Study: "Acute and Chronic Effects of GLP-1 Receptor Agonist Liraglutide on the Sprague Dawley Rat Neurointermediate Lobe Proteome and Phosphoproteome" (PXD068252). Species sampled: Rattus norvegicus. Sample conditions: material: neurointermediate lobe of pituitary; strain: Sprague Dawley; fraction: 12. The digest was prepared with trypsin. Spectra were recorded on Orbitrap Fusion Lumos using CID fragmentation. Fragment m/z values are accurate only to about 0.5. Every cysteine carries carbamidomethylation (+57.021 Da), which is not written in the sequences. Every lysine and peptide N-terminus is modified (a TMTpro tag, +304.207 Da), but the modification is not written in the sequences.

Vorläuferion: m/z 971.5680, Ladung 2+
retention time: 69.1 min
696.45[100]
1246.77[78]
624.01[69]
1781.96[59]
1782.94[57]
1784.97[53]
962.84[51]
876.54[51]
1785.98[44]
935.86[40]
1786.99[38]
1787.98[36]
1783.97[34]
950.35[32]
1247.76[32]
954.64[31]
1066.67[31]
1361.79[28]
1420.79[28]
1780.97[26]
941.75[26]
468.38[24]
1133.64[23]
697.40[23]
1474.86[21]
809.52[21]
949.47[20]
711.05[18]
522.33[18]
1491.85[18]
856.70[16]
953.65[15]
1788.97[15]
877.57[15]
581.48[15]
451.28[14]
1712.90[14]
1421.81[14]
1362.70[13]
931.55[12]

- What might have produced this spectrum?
  YIDITRPQEAK, probability 99%

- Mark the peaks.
  451.28: y1
468.38: b1
522.33: y2
581.48: b2
624.01: y8^2
696.45: b3
697.40: b3 M+1
711.05: b9^2
809.52: b4
876.54: y5
877.57: y5 M+1
962.84: precursor-18^2
1066.67: b6
1133.64: y7
1246.77: y8
1247.76: y8 M+1
1361.79: y9
1362.70: y9 M+1
1420.79: b9
1421.81: b9 M+1
1474.86: y10
1491.85: b10